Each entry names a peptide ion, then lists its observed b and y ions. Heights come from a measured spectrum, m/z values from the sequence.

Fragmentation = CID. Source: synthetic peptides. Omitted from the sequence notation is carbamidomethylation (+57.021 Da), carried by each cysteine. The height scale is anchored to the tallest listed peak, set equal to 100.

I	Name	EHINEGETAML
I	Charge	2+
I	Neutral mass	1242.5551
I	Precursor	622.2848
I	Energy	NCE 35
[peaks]
263.14[15] y2
267.11[1] b2
312.14[1] b5 2+
334.18[3] y3
380.19[1] b3
405.17[1] b7 2+
435.23[9] y4
491.22[72] b9 2+
494.24[6] b4
556.74[100] b10 2+
564.27[5] y5
680.30[2] b6
750.33[2] y7
809.34[13] b7
864.38[2] y8
910.39[5] b8
977.46[1] y9
981.43[48] b9
1112.47[8] b10
1114.52[1] y10
//

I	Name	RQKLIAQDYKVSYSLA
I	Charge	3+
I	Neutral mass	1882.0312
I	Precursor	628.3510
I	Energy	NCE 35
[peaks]
203.14[4] y2
207.13[1] b3 2+
285.17[3] b2
290.17[2] y3
320.22[7] b5 2+
355.74[2] b6 2+
384.22[1] y7 2+
413.26[3] b3
419.77[3] b7 2+
453.23[2] y4
465.75[1] y8 2+
477.28[23] b8 2+
523.26[8] y9 2+
526.35[15] b4
540.27[5] y5
558.81[14] b9 2+
587.29[23] y10 2+
622.81[1] y11 2+
622.86[1] b10 2+
639.33[10] y6
639.43[10] b5
672.39[40] b11 2+
679.35[8] y12 2+
710.47[8] b6
715.91[25] b12 2+
767.43[6] y7
797.44[36] b13 2+
838.53[3] b7
840.96[100] b14 2+
863.97[1] y15 2+
897.50[33] b15 2+
930.49[9] y8
953.55[6] b8
1045.52[8] y9
1116.62[3] b9
1173.58[2] y10
1244.62[2] y11
1244.71[2] b10
1343.78[1] b11
1357.70[1] y12
1430.81[1] b12
//

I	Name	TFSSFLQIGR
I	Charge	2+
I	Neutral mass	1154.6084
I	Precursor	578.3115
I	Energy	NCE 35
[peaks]
175.12[1] y1
232.14[13] y2
249.12[25] b2
293.69[1] y5 2+
336.16[5] b3
345.22[18] y3
367.22[1] y6 2+
423.19[2] b4
454.25[6] y8 2+
473.28[26] y4
527.79[2] y9 2+
570.26[28] b5
586.37[30] y5
683.34[9] b6
733.44[14] y6
811.40[9] b7
820.47[16] y7
907.50[100] y8
924.48[13] b8
981.50[3] b9
1054.57[1] y9
//

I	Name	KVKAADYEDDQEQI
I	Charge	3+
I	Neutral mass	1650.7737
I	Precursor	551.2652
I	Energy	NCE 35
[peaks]
214.15[1] b4 2+
228.17[1] b2
249.67[1] b5 2+
260.16[4] y2
307.19[1] b6 2+
356.27[1] b3
388.72[2] b7 2+
389.20[2] y3
427.30[1] b4
453.24[5] b8 2+
498.34[1] b5
510.75[3] b9 2+
517.26[1] y4
568.27[6] b10 2+
613.37[1] b6
632.29[20] y5
632.30[20] b11 2+
696.82[34] b12 2+
747.32[1] y6
760.85[100] b13 2+
776.43[1] b7
876.36[1] y7
905.47[1] b8
1020.50[1] b9
1039.42[1] y8
1135.53[1] b10
1154.45[1] y9
1296.52[1] y11
1392.63[1] b12
//

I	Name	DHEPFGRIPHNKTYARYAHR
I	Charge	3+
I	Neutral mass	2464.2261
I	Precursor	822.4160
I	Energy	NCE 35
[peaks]
240.10[1] b4 2+
253.09[11] b2
312.18[2] y2
342.14[1] b6 2+
351.69[1] y5 2+
382.14[19] b3
383.21[6] y3
387.21[1] y6 2+
479.19[1] b4
519.27[4] y8 2+
525.26[2] b9 2+
546.28[8] y4
583.31[5] y9 2+
593.79[3] b10 2+
626.26[4] b5
640.34[7] y10 2+
650.81[4] b11 2+
683.28[8] b6
702.38[4] y5
714.86[6] b12 2+
757.39[37] y12 2+
765.38[47] b13 2+
773.42[14] y6
813.93[38] y13 2+
839.38[6] b7
882.43[6] b15 2+
891.98[4] y14 2+
920.50[7] y15 2+
936.48[4] y7
952.46[9] b8
960.48[9] b16 2+
994.03[4] y16 2+
1037.53[27] y8
1042.02[3] b17 2+
1042.56[55] y17 2+
1049.52[4] b9
1077.54[13] b18 2+
1107.08[5] y18 2+
1146.06[100] b19 2+
1165.62[1] y9
1175.61[1] y19 2+
1186.58[4] b10
1279.67[1] y10
1300.62[2] b11
1416.72[1] y11
1428.71[1] b12
1513.78[1] y12
1529.76[1] b13
1626.86[1] y13
1692.82[1] b14
//